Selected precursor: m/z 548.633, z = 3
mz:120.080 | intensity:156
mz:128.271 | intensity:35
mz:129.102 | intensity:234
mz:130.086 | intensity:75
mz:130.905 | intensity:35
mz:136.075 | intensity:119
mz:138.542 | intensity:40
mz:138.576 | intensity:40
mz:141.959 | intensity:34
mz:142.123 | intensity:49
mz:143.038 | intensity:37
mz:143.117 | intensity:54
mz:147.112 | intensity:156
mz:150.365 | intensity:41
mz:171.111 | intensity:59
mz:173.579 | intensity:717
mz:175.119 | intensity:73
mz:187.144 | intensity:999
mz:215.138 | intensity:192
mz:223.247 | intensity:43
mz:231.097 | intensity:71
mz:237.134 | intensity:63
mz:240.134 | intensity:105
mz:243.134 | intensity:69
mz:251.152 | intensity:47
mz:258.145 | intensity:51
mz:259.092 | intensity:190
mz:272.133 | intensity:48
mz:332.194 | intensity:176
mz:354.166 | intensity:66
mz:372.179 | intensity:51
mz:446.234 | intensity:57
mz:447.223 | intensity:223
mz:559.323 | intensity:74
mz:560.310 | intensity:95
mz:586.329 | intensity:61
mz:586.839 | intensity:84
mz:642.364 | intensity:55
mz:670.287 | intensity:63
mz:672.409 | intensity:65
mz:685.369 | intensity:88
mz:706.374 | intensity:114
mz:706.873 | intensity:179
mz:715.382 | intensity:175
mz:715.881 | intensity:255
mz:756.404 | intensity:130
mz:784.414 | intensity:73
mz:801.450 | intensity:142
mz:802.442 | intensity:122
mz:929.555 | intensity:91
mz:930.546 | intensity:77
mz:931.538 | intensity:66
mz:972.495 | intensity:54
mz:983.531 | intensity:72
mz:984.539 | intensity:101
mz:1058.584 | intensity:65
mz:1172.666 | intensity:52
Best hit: TIEELEKELLNGQK (prob. 99%)
Chemical formula: C71H122N18O26
Calculated mass: 1642.8778 Da
Matched intensity: 57%
Source protein: Glycerol-3-phosphate dehydrogenase 1-like protein (Gpd1l, Q3ULJ0)
Measured neutral mass: 1642.877 Da
Peak annotations: y1-H2O (129.102), y1-NH3 (130.086), y1 (147.112), a2 (187.144), b2 (215.138), internal EE-CO (231.097), internal IE (243.134), y2-NH3 (258.145), internal EE (259.092), y3 (332.194), internal IEE-H2O (354.166), internal IEE (372.179), y4 (446.234), y5 (559.323), y10 2+ (586.329), y6 (672.409), b12 2+ (685.369), y12-H2O 2+ (706.374), y12-NH3 2+ (706.873), y12 2+ (715.382), y12 2+ 13C (715.881), y7-NH3 (784.414), y7 (801.450), y8 (929.555), b8 (972.495), y9 (1058.584)

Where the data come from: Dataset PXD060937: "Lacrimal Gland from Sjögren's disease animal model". Derived from Mus musculus. Sample conditions: material: lacrimal gland; strain: BALB/c; health: healthy control; time: 38 weeks of age; extract: urea lysate, S-Trap tryptic digest. Cleaved with trypsin. Mass spectrometer Orbitrap Fusion ETD, fragmentation HCD.